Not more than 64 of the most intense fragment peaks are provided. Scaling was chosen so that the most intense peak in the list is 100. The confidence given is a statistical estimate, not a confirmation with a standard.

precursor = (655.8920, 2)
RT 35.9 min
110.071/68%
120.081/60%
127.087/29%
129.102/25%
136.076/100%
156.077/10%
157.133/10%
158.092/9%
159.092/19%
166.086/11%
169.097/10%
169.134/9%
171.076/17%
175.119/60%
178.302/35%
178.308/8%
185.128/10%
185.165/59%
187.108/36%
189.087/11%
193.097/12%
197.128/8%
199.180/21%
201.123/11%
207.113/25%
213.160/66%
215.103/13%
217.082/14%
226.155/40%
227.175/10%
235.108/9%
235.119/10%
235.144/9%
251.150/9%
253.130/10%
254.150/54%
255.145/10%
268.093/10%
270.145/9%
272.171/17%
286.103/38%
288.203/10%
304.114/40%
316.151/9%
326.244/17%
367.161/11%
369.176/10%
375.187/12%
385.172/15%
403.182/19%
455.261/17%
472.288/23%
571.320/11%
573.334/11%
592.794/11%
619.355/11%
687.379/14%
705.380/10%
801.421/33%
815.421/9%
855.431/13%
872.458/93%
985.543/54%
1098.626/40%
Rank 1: LVIIANNTPSLR (confidence 99%)
Modified residues: none | Molecular formula: C58H103N17O17 | Monoisotopic mass: 1309.7718 Da | Mass error: -1.8 ppm | Share of listed intensity explained: 35% | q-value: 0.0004 | Protein match: Large ribosomal subunit protein eL30 (O3P69_004423, A0AAW0UBX9) | Residues: 69-80 | Species: Scylla paramamosain | Neutral mass: 1309.769 Da | Order not fixed by the main ion series: L1-V2, P9-S10
Peak identities: y1 = 175.119, y2 = 288.203, y4 = 472.288, y5 = 573.334, y6 = 687.379, y7 = 801.421, y8 = 872.458, y9 = 985.543, y10 = 1098.626, b2 = 213.160, b3 = 326.244, y1-17 = 158.092, y4-17 = 455.261, y8-17 = 855.431, a2 = 185.165

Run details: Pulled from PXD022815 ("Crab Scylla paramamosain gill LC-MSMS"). Sampled organism(s): Scylla paramamosain. Gill proteins extracted with 8 M urea and sonication, cleaned up, separated by SDS-PAGE in five fractions, in-gel trypsin digestion, fractions pooled; C18 nanoLC with 194 min gradient on Orbitrap Fusion Lumos, DDA HCD; MaxQuant LFQ. Cleavage enzyme: trypsin. Instrument: Orbitrap Fusion Lumos; fragmentation: HCD.